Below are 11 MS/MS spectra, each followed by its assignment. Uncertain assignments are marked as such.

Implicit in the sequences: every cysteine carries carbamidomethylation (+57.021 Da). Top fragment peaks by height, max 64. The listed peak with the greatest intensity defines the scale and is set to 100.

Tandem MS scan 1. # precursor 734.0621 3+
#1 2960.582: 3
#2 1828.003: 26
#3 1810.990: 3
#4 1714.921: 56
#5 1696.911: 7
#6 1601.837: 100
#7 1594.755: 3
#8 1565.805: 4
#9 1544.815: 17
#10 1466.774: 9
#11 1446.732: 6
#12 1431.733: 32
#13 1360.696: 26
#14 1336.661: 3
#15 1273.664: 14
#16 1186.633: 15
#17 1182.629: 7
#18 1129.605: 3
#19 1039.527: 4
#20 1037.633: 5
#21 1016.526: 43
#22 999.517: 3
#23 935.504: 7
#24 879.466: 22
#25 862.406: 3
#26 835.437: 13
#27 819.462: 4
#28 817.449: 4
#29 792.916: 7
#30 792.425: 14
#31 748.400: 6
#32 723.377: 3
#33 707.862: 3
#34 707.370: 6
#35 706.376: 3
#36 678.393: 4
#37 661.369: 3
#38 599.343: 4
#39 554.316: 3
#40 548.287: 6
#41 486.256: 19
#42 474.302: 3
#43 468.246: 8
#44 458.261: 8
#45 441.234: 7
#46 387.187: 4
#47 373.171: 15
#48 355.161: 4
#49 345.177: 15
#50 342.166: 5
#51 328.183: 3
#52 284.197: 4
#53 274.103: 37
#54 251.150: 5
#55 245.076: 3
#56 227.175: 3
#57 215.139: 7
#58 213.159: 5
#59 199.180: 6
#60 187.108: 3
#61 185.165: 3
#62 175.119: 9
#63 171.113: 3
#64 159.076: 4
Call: TGDVLIGLASSGIHSNGFSLVR, probability 99%
Calculated monoisotopic mass: 2199.1648 Da
Fragment ions:
mz,ion
175.119,y1
474.302,y4
678.393,y6
879.466,y8
1016.526,y9
1129.605,y10
1186.633,y11
1273.664,y12
1360.696,y13
1431.733,y14
1544.815,y15
1601.837,y16
1714.921,y17
1828.003,y18
159.076,b2
274.103,b3
373.171,b4
486.256,b5
599.343,b6
707.370,y14-18^2+
707.862,y14-17^2+
792.916,y16-17^2+
1696.911,y17-18
1810.990,y18-17
355.161,b4-18
468.246,b5-18
345.177,a4
458.261,a5
171.113,internal IG
185.165,internal VL-28
199.180,internal LI-28
213.159,internal VL
227.175,internal LI
251.150,internal IH
284.197,internal LIG

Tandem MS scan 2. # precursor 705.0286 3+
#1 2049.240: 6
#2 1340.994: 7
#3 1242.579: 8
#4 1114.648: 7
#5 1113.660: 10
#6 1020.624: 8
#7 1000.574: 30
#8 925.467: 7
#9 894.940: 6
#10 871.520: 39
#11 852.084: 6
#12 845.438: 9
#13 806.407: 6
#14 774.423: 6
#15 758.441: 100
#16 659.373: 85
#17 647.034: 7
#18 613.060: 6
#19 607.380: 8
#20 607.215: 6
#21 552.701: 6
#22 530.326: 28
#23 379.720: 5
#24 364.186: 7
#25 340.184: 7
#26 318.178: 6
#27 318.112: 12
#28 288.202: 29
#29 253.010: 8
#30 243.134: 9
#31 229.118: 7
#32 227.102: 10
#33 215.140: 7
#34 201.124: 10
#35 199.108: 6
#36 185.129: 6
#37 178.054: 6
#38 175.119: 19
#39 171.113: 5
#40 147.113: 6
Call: ADMIDDPELLELVELELR, probability 99%
Calculated monoisotopic mass: 2112.0660 Da
Fragment ions:
mz,ion
175.119,y1
288.202,y2
530.326,y4
659.373,y5
758.441,y6
379.720,y6^2+
871.520,y7
1000.574,y8
1113.660,y9
318.112,b3
1242.579,b11
199.108,internal PE-28
201.124,internal ID-28
215.140,internal EL-28
227.102,internal PE
229.118,internal ID
243.134,internal EL
340.184,internal PEL

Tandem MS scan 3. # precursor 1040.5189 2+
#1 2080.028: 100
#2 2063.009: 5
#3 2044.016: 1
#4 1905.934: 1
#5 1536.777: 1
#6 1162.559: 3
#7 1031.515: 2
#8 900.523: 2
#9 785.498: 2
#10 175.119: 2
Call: LSSQEAASSFGDDRLLVER, probability 60%
Fragment ions:
mz,ion
175.119,y1
785.498,y6
900.523,y7
1905.934,b18
1031.515,prec-18^2+
2080.028,prec

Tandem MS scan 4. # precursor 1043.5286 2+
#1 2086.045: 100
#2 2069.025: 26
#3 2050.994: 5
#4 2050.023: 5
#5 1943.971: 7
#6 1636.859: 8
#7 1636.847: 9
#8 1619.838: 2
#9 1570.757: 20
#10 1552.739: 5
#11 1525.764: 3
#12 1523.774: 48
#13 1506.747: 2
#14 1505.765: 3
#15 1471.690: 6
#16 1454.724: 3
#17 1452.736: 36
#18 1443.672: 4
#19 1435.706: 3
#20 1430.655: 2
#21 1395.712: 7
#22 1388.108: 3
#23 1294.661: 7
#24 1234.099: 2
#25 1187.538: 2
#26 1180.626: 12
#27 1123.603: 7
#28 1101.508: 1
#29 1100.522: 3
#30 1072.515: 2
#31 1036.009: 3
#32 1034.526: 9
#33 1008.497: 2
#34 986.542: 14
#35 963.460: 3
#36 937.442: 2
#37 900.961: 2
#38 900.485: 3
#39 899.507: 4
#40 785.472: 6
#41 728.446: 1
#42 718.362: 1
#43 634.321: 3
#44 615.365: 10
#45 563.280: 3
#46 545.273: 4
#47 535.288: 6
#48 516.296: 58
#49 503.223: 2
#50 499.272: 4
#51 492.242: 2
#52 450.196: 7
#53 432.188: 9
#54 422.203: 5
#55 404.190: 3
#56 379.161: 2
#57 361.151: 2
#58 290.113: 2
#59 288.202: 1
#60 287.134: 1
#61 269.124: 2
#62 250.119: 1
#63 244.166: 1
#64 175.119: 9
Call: AAGSYIAGTNGHSNGLVPMLR, probability 99%
Calculated monoisotopic mass: 2085.0426 Da
Fragment ions:
mz,ion
175.119,y1
288.202,y2
516.296,y4
615.365,y5
728.446,y6
785.472,y7
899.507,y8
986.542,y9
1123.603,y10
1180.626,y11
1294.661,y12
1395.712,y13
1452.736,y14
1523.774,y15
1636.859,y16
1943.971,y19
287.134,b4
450.196,b5
563.280,b6
634.321,b7
963.460,b11
1100.522,b12
1187.538,b13
1471.690,b16
1570.757,b17
499.272,y4-17
1435.706,y14-17
718.362,y14-17^2+
1505.765,y15-18
1506.747,y15-17
1619.838,y16-17
269.124,b4-18
432.188,b5-18
545.273,b6-18
1552.739,b17-18
422.203,a5
535.288,a6
1072.515,a12
1034.526,prec-18^2+
2086.045,prec
379.161,internal AGSY

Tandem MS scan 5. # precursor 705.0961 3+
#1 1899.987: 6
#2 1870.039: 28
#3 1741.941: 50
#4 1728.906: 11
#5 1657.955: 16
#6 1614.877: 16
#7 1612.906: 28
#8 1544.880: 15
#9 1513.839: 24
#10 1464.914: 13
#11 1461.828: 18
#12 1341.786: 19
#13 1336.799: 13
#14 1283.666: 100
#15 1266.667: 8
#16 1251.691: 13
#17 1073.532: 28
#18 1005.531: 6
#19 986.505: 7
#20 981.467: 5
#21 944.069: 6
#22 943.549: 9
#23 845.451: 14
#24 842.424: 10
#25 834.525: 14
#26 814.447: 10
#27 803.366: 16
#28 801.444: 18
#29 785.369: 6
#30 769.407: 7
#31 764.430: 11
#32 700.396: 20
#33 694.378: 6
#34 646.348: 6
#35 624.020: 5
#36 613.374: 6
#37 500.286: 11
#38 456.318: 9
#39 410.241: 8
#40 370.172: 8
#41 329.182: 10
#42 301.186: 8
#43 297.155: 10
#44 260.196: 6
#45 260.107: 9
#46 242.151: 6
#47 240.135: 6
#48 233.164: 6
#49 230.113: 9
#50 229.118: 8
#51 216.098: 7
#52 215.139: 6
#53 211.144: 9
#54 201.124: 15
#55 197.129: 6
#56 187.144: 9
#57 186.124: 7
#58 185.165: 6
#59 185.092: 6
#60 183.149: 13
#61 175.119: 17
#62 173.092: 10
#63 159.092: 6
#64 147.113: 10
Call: KVINGAEILEVLHQLPVIK, probability 90%
Calculated monoisotopic mass: 2112.2671 Da
Fragment ions:
mz,ion
147.113,y1
260.196,y2
456.318,y4
834.525,y7
943.549,y17^2+
1544.880,b14
1657.955,b15
211.144,b2-17
700.396,b13-17^2+
764.430,b14-17^2+

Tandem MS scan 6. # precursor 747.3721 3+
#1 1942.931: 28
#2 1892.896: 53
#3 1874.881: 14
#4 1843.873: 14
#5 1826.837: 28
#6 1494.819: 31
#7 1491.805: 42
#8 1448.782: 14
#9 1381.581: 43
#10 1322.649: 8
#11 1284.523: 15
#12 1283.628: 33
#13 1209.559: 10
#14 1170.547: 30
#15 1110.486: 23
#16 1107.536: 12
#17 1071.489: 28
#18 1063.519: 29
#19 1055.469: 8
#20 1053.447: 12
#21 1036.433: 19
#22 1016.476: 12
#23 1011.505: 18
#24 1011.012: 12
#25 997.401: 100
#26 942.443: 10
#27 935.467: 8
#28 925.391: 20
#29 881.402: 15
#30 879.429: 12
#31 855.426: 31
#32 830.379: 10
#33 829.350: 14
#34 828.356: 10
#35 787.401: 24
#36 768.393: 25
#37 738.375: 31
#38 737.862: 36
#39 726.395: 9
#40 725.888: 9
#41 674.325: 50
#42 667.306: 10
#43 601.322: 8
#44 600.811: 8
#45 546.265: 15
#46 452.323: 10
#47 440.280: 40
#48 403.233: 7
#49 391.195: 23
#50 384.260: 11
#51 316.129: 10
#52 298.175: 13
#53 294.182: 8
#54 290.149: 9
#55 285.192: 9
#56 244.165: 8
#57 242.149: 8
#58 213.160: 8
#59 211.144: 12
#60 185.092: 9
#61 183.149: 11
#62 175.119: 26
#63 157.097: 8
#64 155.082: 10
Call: SPLVQMDELEEHKIETWR, probability 60%
Fragment ions:
mz,ion
175.119,y1
1843.873,y14
1942.931,y15
185.092,b2
298.175,b3
1826.837,y14-17
157.097,a2

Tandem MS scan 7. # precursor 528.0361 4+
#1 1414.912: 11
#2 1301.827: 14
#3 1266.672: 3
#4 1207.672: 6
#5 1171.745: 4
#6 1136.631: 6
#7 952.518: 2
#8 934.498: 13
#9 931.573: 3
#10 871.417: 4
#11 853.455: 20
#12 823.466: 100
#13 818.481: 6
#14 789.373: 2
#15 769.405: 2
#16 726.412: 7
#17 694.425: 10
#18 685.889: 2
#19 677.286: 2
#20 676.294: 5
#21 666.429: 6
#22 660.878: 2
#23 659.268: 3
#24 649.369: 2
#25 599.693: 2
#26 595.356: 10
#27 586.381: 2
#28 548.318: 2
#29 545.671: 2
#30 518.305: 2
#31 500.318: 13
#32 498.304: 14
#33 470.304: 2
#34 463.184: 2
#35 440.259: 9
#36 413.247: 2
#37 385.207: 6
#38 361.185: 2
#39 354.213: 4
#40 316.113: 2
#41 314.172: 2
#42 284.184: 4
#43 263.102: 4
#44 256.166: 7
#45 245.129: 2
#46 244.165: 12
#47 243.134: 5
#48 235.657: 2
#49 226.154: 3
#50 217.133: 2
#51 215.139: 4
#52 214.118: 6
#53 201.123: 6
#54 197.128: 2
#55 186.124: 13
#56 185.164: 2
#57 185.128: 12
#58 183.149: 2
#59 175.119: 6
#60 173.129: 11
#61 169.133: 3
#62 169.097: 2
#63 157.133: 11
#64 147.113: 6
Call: NVFDEAILAALEPPEPQKK, probability 99%
Calculated monoisotopic mass: 2108.1154 Da
Fragment ions:
mz,ion
147.113,y1
500.318,y4
726.412,y6
823.466,y7
952.518,y8
1136.631,y10
1207.672,y11
660.878,y12^2+
214.118,b2
361.185,b3
676.294,b6
789.373,b7
934.498,y8-18
659.268,b6-17
186.124,a2
157.133,internal AI-28
185.128,internal AI
215.139,internal LE-28
243.134,internal LE
256.166,internal LAA
263.102,internal FD
314.172,internal EAI
316.113,internal DEA
354.213,internal PQK
385.207,internal AALE
463.184,internal FDEA

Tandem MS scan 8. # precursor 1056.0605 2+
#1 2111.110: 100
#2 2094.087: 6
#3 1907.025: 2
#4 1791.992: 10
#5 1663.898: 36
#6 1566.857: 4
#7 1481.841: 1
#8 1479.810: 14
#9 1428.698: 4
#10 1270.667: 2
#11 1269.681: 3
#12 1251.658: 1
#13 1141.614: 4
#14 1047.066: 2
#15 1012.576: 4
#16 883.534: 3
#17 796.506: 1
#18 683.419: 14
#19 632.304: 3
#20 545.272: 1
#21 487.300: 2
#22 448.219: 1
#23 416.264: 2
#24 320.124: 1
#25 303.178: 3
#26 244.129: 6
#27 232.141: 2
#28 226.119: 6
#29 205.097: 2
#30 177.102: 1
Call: GFDKPSPIQEESIPVALAGR, probability 99%
Calculated monoisotopic mass: 2110.1059 Da
Fragment ions:
mz,ion
232.141,y2
303.178,y3
416.264,y4
487.300,y5
683.419,y7
796.506,y8
883.534,y9
1012.576,y10
1141.614,y11
1269.681,y12
1479.810,y14
1566.857,y15
1663.898,y16
1791.992,y17
1907.025,y18
205.097,b2
320.124,b3
448.219,b4
545.272,b5
632.304,b6
1428.698,b13
1251.658,y12-18
177.102,a2
1047.066,prec-18^2+
2111.110,prec
244.129,internal DK

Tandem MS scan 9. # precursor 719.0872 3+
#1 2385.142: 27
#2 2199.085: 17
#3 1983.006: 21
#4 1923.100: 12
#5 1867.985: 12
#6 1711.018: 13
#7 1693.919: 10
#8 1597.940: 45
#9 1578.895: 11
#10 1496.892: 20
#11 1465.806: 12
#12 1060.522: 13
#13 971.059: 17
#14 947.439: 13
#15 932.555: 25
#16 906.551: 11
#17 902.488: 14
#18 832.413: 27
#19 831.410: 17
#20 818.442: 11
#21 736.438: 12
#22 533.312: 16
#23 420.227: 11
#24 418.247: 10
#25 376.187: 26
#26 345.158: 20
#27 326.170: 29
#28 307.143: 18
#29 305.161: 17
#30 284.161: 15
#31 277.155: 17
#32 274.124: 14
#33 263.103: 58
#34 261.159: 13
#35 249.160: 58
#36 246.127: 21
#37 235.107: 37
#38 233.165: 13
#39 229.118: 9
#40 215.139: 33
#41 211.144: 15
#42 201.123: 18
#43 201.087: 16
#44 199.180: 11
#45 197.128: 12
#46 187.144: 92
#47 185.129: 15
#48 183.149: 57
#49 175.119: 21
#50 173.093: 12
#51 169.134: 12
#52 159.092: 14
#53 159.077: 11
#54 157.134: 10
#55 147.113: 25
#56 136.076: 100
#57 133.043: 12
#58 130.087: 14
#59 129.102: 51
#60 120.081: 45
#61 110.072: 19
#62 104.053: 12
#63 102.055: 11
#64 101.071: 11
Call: TIETLTGALFQRPPLISAVK, probability 90%
Calculated monoisotopic mass: 2154.2412 Da
Fragment ions:
mz,ion
147.113,y1
1496.892,y14
1597.940,y15
1711.018,y16
971.059,y18^2+
215.139,b2
129.102,y1-18
130.087,y1-17
1923.100,y18-18
197.128,b2-18
326.170,b3-18
187.144,a2
101.071,immonium Q
102.055,immonium E
120.081,immonium F

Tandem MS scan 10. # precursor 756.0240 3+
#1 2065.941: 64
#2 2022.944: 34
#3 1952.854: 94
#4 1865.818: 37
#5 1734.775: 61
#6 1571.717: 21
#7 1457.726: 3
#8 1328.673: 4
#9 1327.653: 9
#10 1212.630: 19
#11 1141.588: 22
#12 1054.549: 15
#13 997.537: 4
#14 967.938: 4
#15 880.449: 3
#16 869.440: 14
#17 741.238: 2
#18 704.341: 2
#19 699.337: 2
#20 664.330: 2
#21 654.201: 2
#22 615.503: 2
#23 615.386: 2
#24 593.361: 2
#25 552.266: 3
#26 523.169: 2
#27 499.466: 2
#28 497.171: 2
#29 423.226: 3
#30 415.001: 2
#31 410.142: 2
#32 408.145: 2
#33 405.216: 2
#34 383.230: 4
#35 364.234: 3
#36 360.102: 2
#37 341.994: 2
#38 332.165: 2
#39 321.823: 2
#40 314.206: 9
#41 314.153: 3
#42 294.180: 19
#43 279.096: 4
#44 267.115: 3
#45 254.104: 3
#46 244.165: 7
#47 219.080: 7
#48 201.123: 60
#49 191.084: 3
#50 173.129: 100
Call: SIISMYDEDASGKLGFEEFK, probability 99%
Calculated monoisotopic mass: 2265.0511 Da
Fragment ions:
mz,ion
294.180,y2
423.226,y3
552.266,y4
699.337,y5
869.440,y7
997.537,y8
1054.549,y9
1141.588,y10
1212.630,y11
1327.653,y12
664.330,y12^2+
1571.717,y14
1734.775,y15
1865.818,y16
1952.854,y17
2065.941,y18
201.123,b2
314.206,b3
405.216,y3-18
967.938,y17-18^2+
383.230,b4-18
173.129,a2
191.084,internal SM-28
219.080,internal SM
279.096,internal YD
314.153,internal ISM-18
332.165,internal ISM
360.102,internal DED
497.171,internal SMYD
523.169,internal YDED

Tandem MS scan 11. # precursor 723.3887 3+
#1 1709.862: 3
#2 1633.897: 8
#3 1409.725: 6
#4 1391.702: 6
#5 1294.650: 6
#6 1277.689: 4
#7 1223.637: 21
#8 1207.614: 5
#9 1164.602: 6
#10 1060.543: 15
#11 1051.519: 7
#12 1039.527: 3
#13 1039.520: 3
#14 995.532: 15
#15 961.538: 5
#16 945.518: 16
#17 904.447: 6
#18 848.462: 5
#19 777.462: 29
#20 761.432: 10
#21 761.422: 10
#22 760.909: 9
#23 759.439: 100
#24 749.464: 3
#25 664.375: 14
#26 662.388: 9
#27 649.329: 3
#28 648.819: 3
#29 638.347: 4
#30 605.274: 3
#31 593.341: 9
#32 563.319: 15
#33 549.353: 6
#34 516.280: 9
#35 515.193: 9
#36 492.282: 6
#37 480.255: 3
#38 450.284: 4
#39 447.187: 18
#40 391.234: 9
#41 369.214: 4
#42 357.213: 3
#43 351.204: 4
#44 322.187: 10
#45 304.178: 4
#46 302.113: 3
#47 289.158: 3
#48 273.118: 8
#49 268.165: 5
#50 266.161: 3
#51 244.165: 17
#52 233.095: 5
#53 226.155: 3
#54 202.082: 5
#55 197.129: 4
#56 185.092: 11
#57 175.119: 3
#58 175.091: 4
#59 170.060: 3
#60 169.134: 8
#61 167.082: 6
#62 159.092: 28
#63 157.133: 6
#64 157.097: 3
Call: AIHKVDIPSFDWPVATFPK, probability 99%
Calculated monoisotopic mass: 2167.1466 Da
Fragment ions:
mz,ion
244.165,y2
391.234,y3
492.282,y4
563.319,y5
662.388,y6
759.439,y7
945.518,y8
1060.543,y9
1207.614,y10
1294.650,y11
1391.702,y12
322.187,b3
450.284,b4
549.353,b5
664.375,b6
777.462,b7
961.538,b9
1223.637,b11
1409.725,b12
226.155,y2-18
304.178,b3-18
157.133,a2
749.464,a7
157.097,internal PS-28
167.082,internal PS-18
169.134,internal PV-28
185.092,internal PS
197.129,internal PV
266.161,internal HK
268.165,internal PVA
302.113,internal DW
369.214,internal PVAT
447.187,internal PSFD
480.255,internal HKVD
516.280,internal PVATF
159.092,immonium W

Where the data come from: Organism: Nematostella vectensis. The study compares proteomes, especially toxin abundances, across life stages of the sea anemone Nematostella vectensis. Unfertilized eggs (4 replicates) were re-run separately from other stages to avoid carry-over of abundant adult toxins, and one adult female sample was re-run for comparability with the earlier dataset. Proteins were digested with trypsin. The mass spectrometer was Q Exactive. The peak lists were processed by MaxQuant, which moves fragments of known charge to their 1+ m/z.